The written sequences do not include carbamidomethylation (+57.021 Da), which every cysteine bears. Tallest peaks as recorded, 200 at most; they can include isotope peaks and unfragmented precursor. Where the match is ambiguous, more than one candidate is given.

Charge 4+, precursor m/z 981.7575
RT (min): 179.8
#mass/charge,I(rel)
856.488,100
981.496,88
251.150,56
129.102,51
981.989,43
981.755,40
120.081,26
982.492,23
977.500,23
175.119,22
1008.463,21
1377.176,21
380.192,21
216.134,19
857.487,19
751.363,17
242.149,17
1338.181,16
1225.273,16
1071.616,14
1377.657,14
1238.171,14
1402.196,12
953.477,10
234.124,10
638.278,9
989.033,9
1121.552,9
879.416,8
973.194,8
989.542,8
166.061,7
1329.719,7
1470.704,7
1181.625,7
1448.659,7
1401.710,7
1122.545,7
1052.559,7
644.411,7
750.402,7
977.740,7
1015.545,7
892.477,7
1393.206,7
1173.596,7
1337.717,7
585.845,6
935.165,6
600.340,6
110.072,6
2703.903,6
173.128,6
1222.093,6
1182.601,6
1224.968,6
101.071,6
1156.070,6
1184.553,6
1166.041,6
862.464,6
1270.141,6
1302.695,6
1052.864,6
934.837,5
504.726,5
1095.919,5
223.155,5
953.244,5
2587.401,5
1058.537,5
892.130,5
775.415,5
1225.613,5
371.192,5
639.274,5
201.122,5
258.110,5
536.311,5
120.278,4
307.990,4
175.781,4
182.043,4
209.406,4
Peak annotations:
  175.119 y(1) +R
  644.411 y(6)
  856.488 y(8) +PD
  1071.616 y(10) +SK
  536.311 y(10)++
  585.845 y(11)++ +V
  750.402 y(14)++ +DVD
  989.033 y(18)++
  1181.625 y(21)++ +QEQ
  1238.171 y(22)++ +I
  1337.717 y(24)++ +AQ
  892.130 y(24)+++
  934.837 y(25)+++ +Q
  1015.545 y(27)+++ +EL
  1095.919 y(29)+++ +IQ
  1224.968 y(32)+++ +EEE
  953.244 y(33)++++ +H
  251.150 b(2) +LH
  380.192 b(3) +E
  638.278 b(5) +EE
  751.363 b(6) +I
  879.416 b(7) +Q
  1008.463 b(8) +E
  504.726 b(8)++
  1121.552 b(9) +L
  1156.070 b(19)++
  1270.141 b(21)++ +ID
  1377.176 b(23)++ +VD
  862.464 y(16)-NH3++
  1393.206 y(25)-NH3++
  223.155 a(2)
  216.134 int. SK
  242.149 int. IQ
  258.110 int. QE
  371.192 int. EIQ
  101.071 imm(Q)
  110.072 imm(H)
  857.487 y(8) M+1
  935.165 y(25)+++ M+1
  989.542 y(18)++ M+1
Candidate: LHEEEIQELQAQIQEQHVQIDVDVSKPDLTAALR at M+1
Reliability: fairly high
Mods: none | Formula: C169H276N48O59 | Theoretical neutral mass: 3922.0072 Da | Explained intensity: 48% | Bonds covered: 20 of 33 | Source protein: Vimentin (VIM, P08670) | Taxon: Homo sapiens | Neutral mass: 3923.001 Da (M+1 peak) | Residues whose order the peaks leave open: A11-Q12, Q14-Q16, H17-Q19, V22-D23, S25-K26, P27-D28, L29-L33

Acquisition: In terms of species, the sample is from Homo sapiens. Enzymatic digestion was performed using trypsin. Peptides were fragmented with HCD and the spectra were recorded on Q Exactive Plus.